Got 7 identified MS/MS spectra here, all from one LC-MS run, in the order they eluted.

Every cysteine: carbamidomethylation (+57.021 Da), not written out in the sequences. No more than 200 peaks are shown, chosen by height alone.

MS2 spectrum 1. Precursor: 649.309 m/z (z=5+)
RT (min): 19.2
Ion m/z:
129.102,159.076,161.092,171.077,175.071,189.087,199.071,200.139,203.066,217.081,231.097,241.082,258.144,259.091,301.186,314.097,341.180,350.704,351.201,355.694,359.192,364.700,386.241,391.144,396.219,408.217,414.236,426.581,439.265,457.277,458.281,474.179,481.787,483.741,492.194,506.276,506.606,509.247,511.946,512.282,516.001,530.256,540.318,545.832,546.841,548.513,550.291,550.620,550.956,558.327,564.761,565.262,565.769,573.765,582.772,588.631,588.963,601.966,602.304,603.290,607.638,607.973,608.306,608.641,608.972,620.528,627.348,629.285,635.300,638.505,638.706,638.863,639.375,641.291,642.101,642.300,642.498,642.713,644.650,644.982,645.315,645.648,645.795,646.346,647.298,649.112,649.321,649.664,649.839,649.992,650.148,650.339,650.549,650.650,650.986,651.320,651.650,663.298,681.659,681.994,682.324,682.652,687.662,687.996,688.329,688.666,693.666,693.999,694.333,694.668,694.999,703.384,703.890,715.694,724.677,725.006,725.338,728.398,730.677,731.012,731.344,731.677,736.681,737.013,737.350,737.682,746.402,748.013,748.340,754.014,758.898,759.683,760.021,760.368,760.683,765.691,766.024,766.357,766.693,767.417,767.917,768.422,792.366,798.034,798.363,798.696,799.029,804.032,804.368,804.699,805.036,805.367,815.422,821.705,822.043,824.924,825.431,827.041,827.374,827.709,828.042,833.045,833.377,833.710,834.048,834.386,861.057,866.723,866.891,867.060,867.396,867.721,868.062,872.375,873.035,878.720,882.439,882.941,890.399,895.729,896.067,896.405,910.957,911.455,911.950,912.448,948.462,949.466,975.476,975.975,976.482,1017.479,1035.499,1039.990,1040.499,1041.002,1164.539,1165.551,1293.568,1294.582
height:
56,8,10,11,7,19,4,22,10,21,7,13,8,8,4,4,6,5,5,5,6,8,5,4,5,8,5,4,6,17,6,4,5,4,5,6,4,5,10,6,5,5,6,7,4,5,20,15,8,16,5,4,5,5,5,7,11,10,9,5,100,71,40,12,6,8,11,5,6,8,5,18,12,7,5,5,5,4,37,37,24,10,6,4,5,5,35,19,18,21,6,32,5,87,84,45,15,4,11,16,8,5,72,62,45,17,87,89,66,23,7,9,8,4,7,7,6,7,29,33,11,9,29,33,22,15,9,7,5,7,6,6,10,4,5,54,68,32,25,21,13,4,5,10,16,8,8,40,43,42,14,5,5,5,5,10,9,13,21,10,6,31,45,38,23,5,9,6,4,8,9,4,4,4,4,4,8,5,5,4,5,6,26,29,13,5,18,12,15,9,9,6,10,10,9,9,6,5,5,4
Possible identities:
#1 AKTGVTSTSDSEEEGDDQEGEKKRKGGRNF, probability 98%
Elemental formula: C130H212N42O55
Protein match: PC4 and SFRS1-interacting protein (PSIP1, O75475)
Residues: 265-294
Taxon: Homo sapiens
Residues whose order the peaks leave open: A1-K2, G4-V5, G20-E21, K23-F30
Marked peaks: y16^3 at 607.638 | y18^3+i at 693.999 | y18^3 at 693.666 | y16^3+i at 607.973 | y20^3+i at 766.024 | y18^3+2i at 694.333 | y20^3 at 765.691 | y22^3+i at 833.377 | y21^3+i at 804.368 | y21^3+2i at 804.699 | y21^3 at 804.032 | y16^3+2i at 608.306 | y22^3+2i at 833.710 | y19^3+i at 737.013 | y20^3+2i at 766.357 | y22^3 at 833.045 | y19^3 at 736.681 | y16^2+i at 911.455 | y16^2 at 910.957 | y20^3+3i at 766.693 | y22^3+3i at 834.048 | y18^3+3i at 694.668 | y19^3+2i at 737.350 | b2 at 200.139 | y13^2 at 767.417 | internal SE at 217.081 | y14^3 at 550.291 | internal TS at 189.087 | y11^2 at 638.863 | b10 at 948.462 | b5 at 457.277 | b6 at 558.327 | y19^3+3i at 737.682 | y17^2 at 975.476 | y21^3+3i at 805.036 | y13^2+i at 767.917 | internal EE-H2O at 241.082 | y16^2+2i at 911.950 | b10+i at 949.466 | y16^3+3i at 608.641 | internal TS-H2O at 171.077 | b7-H2O at 627.348 | y15^3+i at 588.963 | internal TS-CO at 161.092 | internal SD at 203.066 | y13^3 at 511.946 | y14^2 at 824.924 | b11 at 1035.499 | y18^2 at 1039.990 | b8 at 746.402 | y17^2+i at 975.975 | y18^2+i at 1040.499 | y12^2 at 703.384 | y23^3+2i at 867.396 | y14^2+i at 825.431 | y18^2+2i at 1041.002 | y17^2+2i at 976.482 | y23^3+i at 867.060 | b8-H2O^2 at 364.700 | internal EE at 259.091 | y15^2 at 882.439 | y12^2+i at 703.890 | internal EK at 258.144 | internal TG at 159.076 | b9-H2O^2 at 408.217 | internal SD-CO at 175.071 | y9^2 at 545.832 | b8-H2O at 728.398 | y15^3 at 588.631 | internal EE-CO at 231.097 | internal TGVT at 359.192 | b12 at 1164.539 | y13-NH3^2 at 758.898 | b6-H2O at 540.318 | b11-H2O at 1017.479 | y13^3+i at 512.282 | y23^3 at 866.723 | b5+i at 458.281 | y24^3+2i at 896.405 | b5-H2O at 439.265 | b4-NH3 at 341.180 | internal EKK at 386.241 | y15^2+i at 882.941 | y16^2+3i at 912.448 | b11-H2O^2 at 509.247 | b9-H2O at 815.422 | y24^3+i at 896.067 | b13 at 1293.568 | y8^2 at 481.787 | b12^2 at 582.772 | b13^2 at 647.298 | b12-H2O^2 at 573.765 | b12+i at 1165.551 | internal SE-H2O at 199.071 | y24^3 at 895.729 | y13^2+2i at 768.422 | b3 at 301.186 | b13+i at 1294.582 | internal STSD at 391.144

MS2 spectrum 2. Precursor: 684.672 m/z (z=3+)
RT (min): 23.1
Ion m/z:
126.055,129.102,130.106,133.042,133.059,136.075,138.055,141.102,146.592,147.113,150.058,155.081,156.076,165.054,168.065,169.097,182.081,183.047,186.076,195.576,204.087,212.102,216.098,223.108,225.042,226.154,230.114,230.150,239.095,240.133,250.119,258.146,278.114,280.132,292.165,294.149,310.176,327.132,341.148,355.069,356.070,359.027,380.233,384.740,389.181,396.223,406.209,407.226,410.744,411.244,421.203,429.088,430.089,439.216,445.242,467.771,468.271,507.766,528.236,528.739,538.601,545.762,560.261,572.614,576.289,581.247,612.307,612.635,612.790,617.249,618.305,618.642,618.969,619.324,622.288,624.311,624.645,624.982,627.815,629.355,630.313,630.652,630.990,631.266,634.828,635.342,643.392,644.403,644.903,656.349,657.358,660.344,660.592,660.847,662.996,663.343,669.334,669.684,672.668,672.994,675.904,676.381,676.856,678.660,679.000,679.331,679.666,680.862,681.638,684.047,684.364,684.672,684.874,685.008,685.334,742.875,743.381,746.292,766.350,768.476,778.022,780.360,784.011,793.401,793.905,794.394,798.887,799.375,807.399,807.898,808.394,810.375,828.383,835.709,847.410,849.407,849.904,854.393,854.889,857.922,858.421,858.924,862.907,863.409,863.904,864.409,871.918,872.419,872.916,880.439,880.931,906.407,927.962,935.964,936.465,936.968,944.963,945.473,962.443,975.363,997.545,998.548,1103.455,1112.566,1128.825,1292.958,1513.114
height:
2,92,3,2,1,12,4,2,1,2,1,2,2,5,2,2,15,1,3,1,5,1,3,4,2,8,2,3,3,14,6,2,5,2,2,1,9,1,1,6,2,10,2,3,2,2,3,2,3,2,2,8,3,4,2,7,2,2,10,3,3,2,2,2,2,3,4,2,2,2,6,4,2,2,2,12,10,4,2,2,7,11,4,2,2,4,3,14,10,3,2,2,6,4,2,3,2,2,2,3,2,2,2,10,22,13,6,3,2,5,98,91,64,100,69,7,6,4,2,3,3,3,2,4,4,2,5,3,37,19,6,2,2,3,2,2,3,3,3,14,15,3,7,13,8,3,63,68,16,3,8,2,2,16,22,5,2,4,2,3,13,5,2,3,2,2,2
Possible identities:
#1 KARVALENDDRSEEEKY, probability 99%
Elemental formula: C85H138N26O33
Protein match: Ataxin-2 (ATXN2, Q99700)
Residues: 455-471
Taxon: Homo sapiens
Residues whose order the peaks leave open: A2-E7, N8-D9, R11-E13
Marked peaks: precursor^3+i at 685.008 | precursor^3 at 684.672 | b15^2+i at 872.419 | b15^2 at 871.918 | b14^2 at 807.399 | precursor-NH3^3 at 679.000 | b16^2+i at 936.465 | b14^2+i at 807.898 | b15^2+2i at 872.916 | b16^2 at 935.964 | y1 at 182.081 | precursor-NH3^3+i at 679.331 | b15-NH3^2 at 863.409 | b9 at 997.545 | Y immonium at 136.075 | y8^2 at 528.236 | precursor-H2O^3 at 678.660 | y2 at 310.176 | b15-NH3^2+i at 863.904 | b13^2 at 742.875 | b15-H2O^2 at 862.907 | b13^2+i at 743.381 | precursor-NH3^3+2i at 679.666 | b14^2+2i at 808.394 | b9+i at 998.548 | b16^2+2i at 936.968 | b14-NH3^2 at 798.887 | y3 at 439.216 | y8^2+i at 528.739 | b7 at 768.476 | b15-NH3^2+2i at 864.409 | b7^2 at 384.740 | b10 at 1112.566 | y2-H2O at 292.165 | y3-H2O at 421.203 | y16^2 at 962.443

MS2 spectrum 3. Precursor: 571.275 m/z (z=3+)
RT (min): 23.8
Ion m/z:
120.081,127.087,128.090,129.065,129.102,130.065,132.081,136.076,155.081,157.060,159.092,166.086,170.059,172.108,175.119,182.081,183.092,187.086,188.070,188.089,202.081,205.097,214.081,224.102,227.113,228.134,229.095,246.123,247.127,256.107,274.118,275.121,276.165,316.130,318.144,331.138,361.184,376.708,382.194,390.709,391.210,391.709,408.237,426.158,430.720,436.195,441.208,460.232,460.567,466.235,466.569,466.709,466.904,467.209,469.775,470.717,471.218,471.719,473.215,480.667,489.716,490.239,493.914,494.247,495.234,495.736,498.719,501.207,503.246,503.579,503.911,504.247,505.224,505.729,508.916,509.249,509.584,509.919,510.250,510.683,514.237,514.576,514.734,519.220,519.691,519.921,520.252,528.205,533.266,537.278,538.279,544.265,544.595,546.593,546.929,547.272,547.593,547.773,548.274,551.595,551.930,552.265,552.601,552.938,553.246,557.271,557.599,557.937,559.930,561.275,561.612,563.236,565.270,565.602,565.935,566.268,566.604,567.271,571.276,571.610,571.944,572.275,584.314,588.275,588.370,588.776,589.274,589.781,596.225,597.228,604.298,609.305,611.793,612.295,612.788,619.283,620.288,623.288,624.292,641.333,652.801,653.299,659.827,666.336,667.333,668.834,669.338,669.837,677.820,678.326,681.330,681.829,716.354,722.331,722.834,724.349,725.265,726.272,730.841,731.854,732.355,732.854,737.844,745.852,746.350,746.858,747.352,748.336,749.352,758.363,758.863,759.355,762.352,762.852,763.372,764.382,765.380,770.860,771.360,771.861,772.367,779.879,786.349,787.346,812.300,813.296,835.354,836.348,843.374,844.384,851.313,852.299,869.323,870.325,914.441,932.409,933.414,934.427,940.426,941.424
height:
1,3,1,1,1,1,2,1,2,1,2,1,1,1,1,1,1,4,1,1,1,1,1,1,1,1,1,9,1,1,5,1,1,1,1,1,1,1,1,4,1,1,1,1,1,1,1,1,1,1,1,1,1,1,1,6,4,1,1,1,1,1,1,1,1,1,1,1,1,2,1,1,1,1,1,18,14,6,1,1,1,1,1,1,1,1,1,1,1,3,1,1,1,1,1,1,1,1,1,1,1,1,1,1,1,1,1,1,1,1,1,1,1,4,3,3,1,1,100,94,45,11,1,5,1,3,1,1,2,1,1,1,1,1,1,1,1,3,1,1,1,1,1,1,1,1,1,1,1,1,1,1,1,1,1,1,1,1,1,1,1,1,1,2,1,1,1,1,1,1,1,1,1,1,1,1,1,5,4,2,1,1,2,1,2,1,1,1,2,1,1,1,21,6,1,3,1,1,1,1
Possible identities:
#1 GPPRESRPSEEREW, probability 99%
Elemental formula: C72H110N24O25
Protein match: Eukaryotic translation initiation factor 3 subunit A (EIF3A, Q14152)
Residues: 1190-1203
Taxon: Homo sapiens
Residues whose order the peaks leave open: S6-R7, S9-E10, R12-E13
Marked peaks: precursor^3 at 571.276 | precursor^3+i at 571.610 | precursor^3+2i at 571.944 | precursor^3+3i at 572.275 | y12-NH3^2 at 770.860 | y9^2 at 588.275 | precursor-NH3^3 at 565.602 | b7^2 at 390.709 | y12-NH3^2+i at 771.360 | y1-H2O at 187.086 | b5 at 537.278 | y9^2+i at 588.776 | y7 at 932.409 | a2 at 127.087 | precursor-NH3^3+i at 565.935 | precursor-NH3^3+2i at 566.268 | b2 at 155.081 | b13-NH3^2 at 745.852 | W immonium at 159.092 | y12-NH3^2+2i at 771.861 | b10^2 at 547.272 | b13-NH3^2+i at 746.350 | b7^2+i at 391.210 | precursor-H2O^3 at 565.270 | y7+i at 933.414 | y9^2+2i at 589.274 | y4 at 619.283 | b11^2 at 611.793 | b12-NH3^2+i at 681.829 | b5+i at 538.279 | y1 at 205.097 | y13^3 at 552.265 | b10^2+i at 547.773 | b12-NH3^2 at 681.330 | y7^2 at 466.709 | b11^2+i at 612.295 | y2-H2O at 316.130 | y3 at 490.239 | y13^3+i at 552.601 | y7^2+i at 467.209 | b13-NH3^2+2i at 746.858 | y4+i at 620.288 | y6 at 835.354 | precursor-NH3^3+3i at 566.604 | y12-NH3^2+3i at 772.367 | y10^2 at 652.801 | y11-NH3^2 at 722.331 | y1-H2O+i at 188.089 | y13^3+2i at 552.938 | y10^2+i at 653.299 | b5-NH3 at 520.252 | y11-NH3^2+i at 722.834 | b7^2+2i at 391.709 | b7-NH3^2 at 382.194 | b4 at 408.237 | b10^2+2i at 548.274 | y12^3 at 519.921 | a2+i at 128.090 | b8-NH3^2 at 430.720 | y9^2+3i at 589.781 | y11^2 at 730.841 | y3-NH3 at 473.215

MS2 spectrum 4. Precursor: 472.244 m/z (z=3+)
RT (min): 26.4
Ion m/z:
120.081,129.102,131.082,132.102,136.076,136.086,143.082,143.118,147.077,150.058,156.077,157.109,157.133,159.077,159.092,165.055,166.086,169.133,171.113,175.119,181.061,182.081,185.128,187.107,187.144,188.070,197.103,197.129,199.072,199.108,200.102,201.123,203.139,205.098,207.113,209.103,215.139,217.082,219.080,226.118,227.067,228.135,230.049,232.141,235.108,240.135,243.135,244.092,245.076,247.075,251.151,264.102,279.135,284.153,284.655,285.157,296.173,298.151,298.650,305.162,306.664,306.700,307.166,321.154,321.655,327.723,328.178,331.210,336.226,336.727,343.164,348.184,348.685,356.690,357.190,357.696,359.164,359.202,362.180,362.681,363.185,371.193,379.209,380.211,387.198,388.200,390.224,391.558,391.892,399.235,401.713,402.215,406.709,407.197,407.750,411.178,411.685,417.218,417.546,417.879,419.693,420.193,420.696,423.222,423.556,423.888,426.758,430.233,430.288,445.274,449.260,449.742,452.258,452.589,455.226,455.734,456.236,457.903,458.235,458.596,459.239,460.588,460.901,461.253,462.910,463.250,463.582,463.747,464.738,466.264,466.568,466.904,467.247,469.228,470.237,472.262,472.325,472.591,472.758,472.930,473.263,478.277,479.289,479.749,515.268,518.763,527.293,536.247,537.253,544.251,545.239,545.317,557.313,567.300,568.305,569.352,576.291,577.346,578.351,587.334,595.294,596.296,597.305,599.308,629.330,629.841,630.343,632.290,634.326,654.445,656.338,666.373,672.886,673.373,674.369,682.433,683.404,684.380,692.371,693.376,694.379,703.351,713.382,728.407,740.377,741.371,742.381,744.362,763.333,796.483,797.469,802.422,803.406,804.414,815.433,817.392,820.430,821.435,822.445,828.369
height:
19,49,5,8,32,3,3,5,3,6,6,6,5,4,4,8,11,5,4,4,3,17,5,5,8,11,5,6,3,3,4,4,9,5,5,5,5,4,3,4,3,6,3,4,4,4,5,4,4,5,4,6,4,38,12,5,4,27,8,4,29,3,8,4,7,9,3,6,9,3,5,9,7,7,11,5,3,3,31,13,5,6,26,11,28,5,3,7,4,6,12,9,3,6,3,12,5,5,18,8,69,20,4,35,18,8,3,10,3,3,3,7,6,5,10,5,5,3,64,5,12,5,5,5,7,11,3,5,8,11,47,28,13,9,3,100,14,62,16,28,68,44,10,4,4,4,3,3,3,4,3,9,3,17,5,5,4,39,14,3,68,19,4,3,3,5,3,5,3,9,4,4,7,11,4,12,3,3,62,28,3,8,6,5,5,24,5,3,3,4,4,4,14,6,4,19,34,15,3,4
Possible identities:
#1 RTEAHQDVVGRF, probability 99%
Elemental formula: C60H95N21O19
Protein match: RNA cytidine acetyltransferase (NAT10, Q9H0A0)
Residues: 172-183
Taxon: Homo sapiens
Residues whose order the peaks leave open: R1-E3, G10-R11
Marked peaks: b7^2 at 419.693 | b5 at 595.294 | b4 at 458.235 | y6 at 692.371 | precursor-NH3^3 at 466.568 | y4 at 478.277 | y5 at 577.346 | y7 at 820.430 | b6^2 at 362.180 | precursor-NH3^3+i at 466.904 | y6+i at 693.376 | b3 at 387.198 | b5^2 at 298.151 | y3 at 379.209 | b7^2+i at 420.193 | F immonium at 120.081 | b5+i at 596.296 | a5 at 567.300 | y7+i at 821.435 | y5+i at 578.351 | y7-NH3 at 803.406 | b6^2+i at 362.681 | y7-H2O^2 at 401.713 | b7-NH3^2 at 411.178 | b4+i at 459.239 | y1 at 166.086 | y3+i at 380.211 | y7-H2O^2+i at 402.215 | b8^2 at 469.228 | b5^2+i at 298.650 | y7-NH3+i at 804.414 | internal DVVG at 371.193 | b3+i at 388.200 | a5+i at 568.305 | internal QDV at 343.164 | internal AH at 209.103 | y4-NH3 at 461.253 | b6^2+2i at 363.185 | b7^2+2i at 420.696 | y2-NH3 at 305.162 | b9^2 at 518.763 | internal QD at 244.092 | y7-H2O at 802.422 | b5+2i at 597.305 | y7+2i at 822.445 | y6+2i at 694.379 | a3 at 359.202

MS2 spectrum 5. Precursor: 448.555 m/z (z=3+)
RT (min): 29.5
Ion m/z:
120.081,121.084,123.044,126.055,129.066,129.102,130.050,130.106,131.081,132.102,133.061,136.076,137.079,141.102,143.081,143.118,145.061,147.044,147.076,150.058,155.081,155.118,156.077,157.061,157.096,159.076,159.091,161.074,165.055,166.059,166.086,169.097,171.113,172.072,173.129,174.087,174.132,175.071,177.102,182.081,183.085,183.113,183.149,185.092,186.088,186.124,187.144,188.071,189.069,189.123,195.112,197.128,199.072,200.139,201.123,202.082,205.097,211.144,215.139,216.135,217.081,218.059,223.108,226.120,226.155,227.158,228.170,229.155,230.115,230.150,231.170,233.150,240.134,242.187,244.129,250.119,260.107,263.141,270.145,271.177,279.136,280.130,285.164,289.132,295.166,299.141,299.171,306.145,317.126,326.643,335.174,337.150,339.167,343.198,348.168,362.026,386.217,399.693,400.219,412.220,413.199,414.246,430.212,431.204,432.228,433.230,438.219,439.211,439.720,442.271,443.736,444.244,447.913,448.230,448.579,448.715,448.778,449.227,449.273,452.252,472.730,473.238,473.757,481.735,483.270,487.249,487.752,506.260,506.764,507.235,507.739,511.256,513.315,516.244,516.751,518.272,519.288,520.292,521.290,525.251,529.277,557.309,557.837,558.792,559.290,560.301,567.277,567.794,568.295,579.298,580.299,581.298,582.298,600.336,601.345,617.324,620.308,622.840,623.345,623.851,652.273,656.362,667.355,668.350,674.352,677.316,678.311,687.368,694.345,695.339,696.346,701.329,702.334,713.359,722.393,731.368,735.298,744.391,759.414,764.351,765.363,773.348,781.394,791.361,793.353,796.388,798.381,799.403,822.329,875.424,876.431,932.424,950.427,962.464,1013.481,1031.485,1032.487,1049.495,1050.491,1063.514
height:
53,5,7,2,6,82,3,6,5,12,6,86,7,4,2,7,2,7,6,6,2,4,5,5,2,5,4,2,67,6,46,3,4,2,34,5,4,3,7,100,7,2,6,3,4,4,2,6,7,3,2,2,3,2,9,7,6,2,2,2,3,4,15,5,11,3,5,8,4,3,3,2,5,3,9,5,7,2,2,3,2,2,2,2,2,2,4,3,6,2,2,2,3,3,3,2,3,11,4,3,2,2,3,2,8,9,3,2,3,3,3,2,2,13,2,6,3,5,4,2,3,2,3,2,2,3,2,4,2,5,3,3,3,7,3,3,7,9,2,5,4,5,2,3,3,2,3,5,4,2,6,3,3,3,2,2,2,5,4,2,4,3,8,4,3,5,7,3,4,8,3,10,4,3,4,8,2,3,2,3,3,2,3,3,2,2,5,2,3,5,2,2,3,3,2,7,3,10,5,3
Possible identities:
#1 VKDKESGMSSLY, probability 99%
Elemental formula: C57H94N14O21S
Protein match: ER membrane protein complex subunit 1 (EMC1, Q8N766)
Residues: 591-602
Taxon: Homo sapiens
Residues whose order the peaks leave open: V1-K2, K4-E5
Marked peaks: y1 at 182.081 | Y immonium at 136.076 | b10 at 1049.495 | y1+i at 183.085 | b10-H2O at 1031.485 | b10-H2O^2 at 516.244 | Y immonium+i at 137.079 | b2 at 228.170 | b8 at 875.424 | b10^2 at 525.251 | b10+i at 1050.491 | b10-H2O+i at 1032.487 | b5 at 600.336 | b9 at 962.464 | b3 at 343.198 | b8^2 at 438.219 | b10-H2O^2+i at 516.751 | b7 at 744.391 | b6 at 687.368 | b9-H2O^2 at 472.730 | b5+i at 601.345 | y2 at 295.166 | b8+i at 876.431 | b2-NH3 at 211.144 | b9^2 at 481.735

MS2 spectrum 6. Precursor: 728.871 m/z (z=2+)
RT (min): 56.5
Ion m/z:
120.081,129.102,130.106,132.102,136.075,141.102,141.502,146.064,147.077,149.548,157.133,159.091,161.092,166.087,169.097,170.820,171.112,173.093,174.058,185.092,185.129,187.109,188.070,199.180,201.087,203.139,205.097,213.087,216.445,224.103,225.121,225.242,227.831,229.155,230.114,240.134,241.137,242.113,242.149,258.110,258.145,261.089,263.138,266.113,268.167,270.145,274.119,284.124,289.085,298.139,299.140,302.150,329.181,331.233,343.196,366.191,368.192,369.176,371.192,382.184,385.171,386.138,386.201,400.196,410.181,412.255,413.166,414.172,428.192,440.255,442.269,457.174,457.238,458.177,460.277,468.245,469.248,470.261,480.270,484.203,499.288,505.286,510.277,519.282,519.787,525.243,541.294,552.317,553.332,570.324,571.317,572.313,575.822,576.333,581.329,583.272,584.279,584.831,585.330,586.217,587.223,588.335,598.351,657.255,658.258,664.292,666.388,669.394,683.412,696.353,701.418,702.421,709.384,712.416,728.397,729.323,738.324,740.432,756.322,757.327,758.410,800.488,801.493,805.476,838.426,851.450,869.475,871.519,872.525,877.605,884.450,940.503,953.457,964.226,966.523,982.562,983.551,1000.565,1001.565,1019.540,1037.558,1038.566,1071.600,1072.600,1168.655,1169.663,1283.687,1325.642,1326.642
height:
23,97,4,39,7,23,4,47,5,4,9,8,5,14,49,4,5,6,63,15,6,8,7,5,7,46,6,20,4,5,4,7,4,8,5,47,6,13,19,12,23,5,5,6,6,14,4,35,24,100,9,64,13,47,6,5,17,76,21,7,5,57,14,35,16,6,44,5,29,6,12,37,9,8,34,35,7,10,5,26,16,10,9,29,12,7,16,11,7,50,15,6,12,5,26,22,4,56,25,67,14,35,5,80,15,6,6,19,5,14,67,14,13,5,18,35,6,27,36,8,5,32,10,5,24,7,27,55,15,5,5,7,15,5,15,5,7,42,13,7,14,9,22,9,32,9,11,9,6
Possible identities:
#1 (ac)-MDPAEAVLQEKAL, probability 99%
Elemental formula: C63H105N15O22S
Protein match: F-box/WD repeat-containing protein 1A (BTRC, Q9Y297)
Residues: 1-13
Taxon: Homo sapiens
Residues whose order the peaks leave open: none
Marked peaks: internal PAE at 298.139 | b6 at 657.255 | internal PAEA at 369.176 | b5 at 586.217 | y6 at 701.418 | b1 at 174.058 | b3 at 386.138 | y11^2 at 584.831 | y8 at 871.519 | y5-H2O at 570.324 | internal PA at 169.097 | internal EK-H2O at 240.134 | y3 at 331.233 | a1 at 146.064 | y2 at 203.139 | internal DPAE at 413.166 | y9 at 1000.565 | y1 at 132.102 | b4 at 457.174 | b7 at 756.322 | internal DPA at 284.124 | y5 at 588.335 | internal PAEAV at 468.245 | y4 at 460.277 | y11 at 1168.655 | y7 at 800.488 | internal PAEAVL at 581.329 | y11^2+i at 585.330 | b2 at 289.085 | internal EK at 258.145 | internal PA-CO at 141.102 | y10 at 1071.600 | internal LQE at 371.192 | internal DP at 213.087 | internal LQ at 242.149 | internal QEK-H2O at 368.192 | internal LQEK at 499.288 | b6+i at 658.258 | y8+i at 872.525 | internal DP-CO at 185.092 | b5+i at 587.223 | internal QEK at 386.201 | y6+i at 702.421 | internal EKA at 329.181 | y9+i at 1001.565 | internal QE at 258.110 | y11-H2O^2 at 575.822 | y4-H2O at 442.269 | y12 at 1283.687 | internal VLQE at 470.261 | y7+i at 801.493 | b12 at 1325.642 | y11+i at 1169.663 | internal PAE+i at 299.140 | y10+i at 1072.600 | internal QEKA at 457.238 | b4+i at 458.177 | b7+i at 757.327 | internal PAEAV+i at 469.248 | internal AE at 201.087 | internal AE-CO at 173.093 | b12+i at 1326.642 | y2-H2O at 185.129 | internal EK-H2O+i at 241.137 | internal AVLQ at 412.255 | y6-H2O at 683.412 | y9-H2O at 982.562 | a2 at 261.089 | internal QE-CO at 230.114 | internal DPAE+i at 414.172 | internal AV at 171.112

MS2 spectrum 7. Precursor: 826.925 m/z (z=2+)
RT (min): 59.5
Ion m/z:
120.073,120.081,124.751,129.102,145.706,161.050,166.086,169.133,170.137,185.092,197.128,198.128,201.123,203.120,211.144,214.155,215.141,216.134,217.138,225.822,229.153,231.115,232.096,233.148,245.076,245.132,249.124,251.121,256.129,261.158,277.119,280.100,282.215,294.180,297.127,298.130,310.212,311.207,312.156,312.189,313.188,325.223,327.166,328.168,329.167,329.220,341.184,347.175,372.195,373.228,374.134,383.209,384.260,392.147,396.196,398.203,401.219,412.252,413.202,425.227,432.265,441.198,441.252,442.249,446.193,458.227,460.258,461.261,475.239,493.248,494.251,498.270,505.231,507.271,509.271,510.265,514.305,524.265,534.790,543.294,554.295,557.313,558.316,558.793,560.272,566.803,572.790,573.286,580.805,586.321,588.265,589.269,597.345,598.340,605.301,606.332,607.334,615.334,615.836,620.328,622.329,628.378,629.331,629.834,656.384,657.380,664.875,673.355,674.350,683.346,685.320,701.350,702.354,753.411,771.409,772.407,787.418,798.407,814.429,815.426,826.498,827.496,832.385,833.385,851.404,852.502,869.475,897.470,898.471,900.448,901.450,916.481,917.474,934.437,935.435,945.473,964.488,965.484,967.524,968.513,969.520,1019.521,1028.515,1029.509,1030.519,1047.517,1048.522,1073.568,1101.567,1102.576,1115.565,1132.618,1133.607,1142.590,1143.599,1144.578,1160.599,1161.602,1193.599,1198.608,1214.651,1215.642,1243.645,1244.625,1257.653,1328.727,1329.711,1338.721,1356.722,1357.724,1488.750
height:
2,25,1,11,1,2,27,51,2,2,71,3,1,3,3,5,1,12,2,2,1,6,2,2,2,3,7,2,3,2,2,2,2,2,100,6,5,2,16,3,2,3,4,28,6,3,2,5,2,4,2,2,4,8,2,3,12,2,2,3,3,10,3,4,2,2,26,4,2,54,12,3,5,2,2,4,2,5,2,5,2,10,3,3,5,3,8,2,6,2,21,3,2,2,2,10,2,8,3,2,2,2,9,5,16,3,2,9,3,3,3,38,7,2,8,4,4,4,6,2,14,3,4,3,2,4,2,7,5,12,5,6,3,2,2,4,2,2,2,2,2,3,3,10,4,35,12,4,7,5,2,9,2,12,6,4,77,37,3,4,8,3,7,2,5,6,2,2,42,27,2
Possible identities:
#1 SKMLPVDEFLPVMF, probability 99%
Elemental formula: C78H121N15O20S2
Protein match: Procollagen galactosyltransferase 1 (COLGALT1, Q8NBJ5)
Residues: 516-529
Taxon: Homo sapiens
Residues whose order the peaks leave open: S1-K2
Marked peaks: y2 at 297.127 | b10 at 1160.599 | internal PV at 197.128 | y4 at 493.248 | internal PV-CO at 169.133 | b12 at 1356.722 | internal PVDEFL at 701.350 | b10+i at 1161.602 | b9 at 1047.517 | internal PVM at 328.168 | y1 at 166.086 | b12+i at 1357.724 | b4 at 460.258 | F immonium at 120.081 | internal PVDEF at 588.265 | internal PVD at 312.156 | b6 at 656.384 | b9+i at 1048.522 | b10-H2O at 1142.590 | b2 at 216.134 | y4+i at 494.251 | b8 at 900.448 | b9-H2O at 1029.509 | internal PVDE at 441.198 | b5 at 557.313 | y5 at 606.332 | b11^2 at 629.331 | b7 at 771.409 | internal DEF at 392.147 | internal PVDEFL+i at 702.354 | internal EF-CO at 249.124 | b3-H2O at 329.167 | internal VM at 231.115 | b10-H2O+i at 1143.599 | y2+i at 298.130 | a12 at 1328.727 | b10^2 at 580.805 | internal LPV at 310.212 | b8+i at 901.450 | b3 at 347.175 | b9^2 at 524.265 | b11 at 1257.653 | internal DEFL at 505.231 | b11^2+i at 629.834 | b4+i at 461.261 | b9-H2O+i at 1030.519 | b7+i at 772.407 | b4-H2O at 442.249 | internal KML at 373.228 | y10 at 1193.599 | internal LP at 211.144 | internal MLPV at 441.252 | b5+i at 558.316 | internal PVDEF+i at 589.269 | a9 at 1019.521 | internal ML at 245.132 | internal VM-CO at 203.120 | a4 at 432.265 | b12-H2O at 1338.721 | b11-H2O^2 at 620.328 | internal ML-CO at 217.138 | internal DEF-H2O at 374.134 | y3 at 396.196 | y5+i at 607.334 | internal DE at 245.076 | y4-H2O at 475.239 | internal PV-CO+i at 170.137 | internal EF at 277.119 | internal FL at 261.158

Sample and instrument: The sample comes from Homo sapiens. The study asks whether arginines in the RG-rich regions of the human RNA-binding protein PRRC2B are methylated. HA-tagged PRRC2B was immunoprecipitated from transfected HEK 293T cells, digested with chymotrypsin and analysed by LC-MS/MS to map methylated arginines. Experimental condition: strain: HEK 293T; extract: chymotrypsin digest. The protease used was chymotrypsin. Run on Q Exactive, fragmented with HCD.